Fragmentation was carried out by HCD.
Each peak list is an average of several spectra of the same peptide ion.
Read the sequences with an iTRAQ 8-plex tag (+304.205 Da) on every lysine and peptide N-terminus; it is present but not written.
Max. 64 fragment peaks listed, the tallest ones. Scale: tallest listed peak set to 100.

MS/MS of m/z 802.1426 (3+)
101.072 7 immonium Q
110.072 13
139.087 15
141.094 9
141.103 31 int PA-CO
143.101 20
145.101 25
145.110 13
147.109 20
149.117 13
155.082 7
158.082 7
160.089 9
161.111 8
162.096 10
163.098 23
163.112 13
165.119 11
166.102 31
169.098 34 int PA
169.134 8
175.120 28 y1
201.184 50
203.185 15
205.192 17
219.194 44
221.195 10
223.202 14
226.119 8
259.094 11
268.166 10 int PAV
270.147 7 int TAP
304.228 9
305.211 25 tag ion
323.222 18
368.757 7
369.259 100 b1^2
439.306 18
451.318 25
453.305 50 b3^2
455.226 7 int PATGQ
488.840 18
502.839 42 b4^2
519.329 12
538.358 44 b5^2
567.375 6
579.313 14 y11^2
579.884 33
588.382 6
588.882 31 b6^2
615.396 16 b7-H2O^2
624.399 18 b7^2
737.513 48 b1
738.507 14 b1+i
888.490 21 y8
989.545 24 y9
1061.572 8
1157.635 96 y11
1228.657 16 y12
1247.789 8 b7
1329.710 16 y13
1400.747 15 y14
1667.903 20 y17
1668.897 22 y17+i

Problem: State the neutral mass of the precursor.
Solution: In daltons, 2403.406, from (m/z − 1.00728) × 3.

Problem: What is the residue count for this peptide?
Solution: Residue count: 18.

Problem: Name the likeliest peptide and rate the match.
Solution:
1. KPAVATAPATGQVQSLTR (almost certain)

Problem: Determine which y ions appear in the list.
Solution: y1, y8, y9, y11, y12, y13, y14 and y17.

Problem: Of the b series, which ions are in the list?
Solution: b1, b3, b4, b5, b6 and b7.

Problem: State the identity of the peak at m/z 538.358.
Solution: Assignment for m/z 538.358: b5^2, i.e. the first 5 residues (KPAVA), charge 2+.